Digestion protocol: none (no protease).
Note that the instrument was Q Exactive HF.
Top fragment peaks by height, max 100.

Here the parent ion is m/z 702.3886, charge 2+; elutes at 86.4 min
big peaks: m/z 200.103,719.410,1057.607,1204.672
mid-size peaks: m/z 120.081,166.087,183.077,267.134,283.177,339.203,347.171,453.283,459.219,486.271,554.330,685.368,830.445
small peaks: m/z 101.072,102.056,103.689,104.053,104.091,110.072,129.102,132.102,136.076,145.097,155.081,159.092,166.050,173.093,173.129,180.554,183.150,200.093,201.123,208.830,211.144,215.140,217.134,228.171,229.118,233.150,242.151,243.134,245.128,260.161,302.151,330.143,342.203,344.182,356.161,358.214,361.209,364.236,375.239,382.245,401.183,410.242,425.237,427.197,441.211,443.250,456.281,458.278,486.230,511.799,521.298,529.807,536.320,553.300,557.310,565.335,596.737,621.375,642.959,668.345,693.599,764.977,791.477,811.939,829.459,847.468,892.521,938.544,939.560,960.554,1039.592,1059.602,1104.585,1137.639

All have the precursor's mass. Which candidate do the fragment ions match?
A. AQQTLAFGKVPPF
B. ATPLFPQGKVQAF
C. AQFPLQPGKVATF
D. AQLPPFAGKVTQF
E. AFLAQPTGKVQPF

Best fit: C

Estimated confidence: secure
Ion assignments: 166.087 [y1], 267.134 [y2], 565.335 [y5], 719.410 [y7], 847.468 [y8], 960.554 [y9], 1057.607 [y10], 1204.672 [y11], 200.103 [b2], 347.171 [b3], 557.310 [b5], 685.368 [b6], 1137.639 [b11], 829.459 [y8-H2O], 830.445 [y8-NH3], 1039.592 [y10-H2O], 183.077 [b2-NH3], 330.143 [b3-NH3], 427.197 [b4-NH3], 668.345 [b6-NH3], 145.097 [internal-AT-CO], 155.081 [internal-PG], 173.093 [internal-AT], 183.150 [internal-PL-CO], 211.144 [internal-PL], 217.134 [internal-FP-CO], 228.171 [internal-KV], 242.151 [internal-LQ], 245.128 [internal-FP], 283.177 [internal-PGK], 339.203 [internal-PLQ], 358.214 [internal-FPL], 382.245 [internal-PGKV], 453.283 [internal-PGKVA], 486.271 [internal-QFPL], 554.330 [internal-PGKVAT], 621.375 [internal-PLQPGK], 101.072 [imm Q], 120.081 [imm F]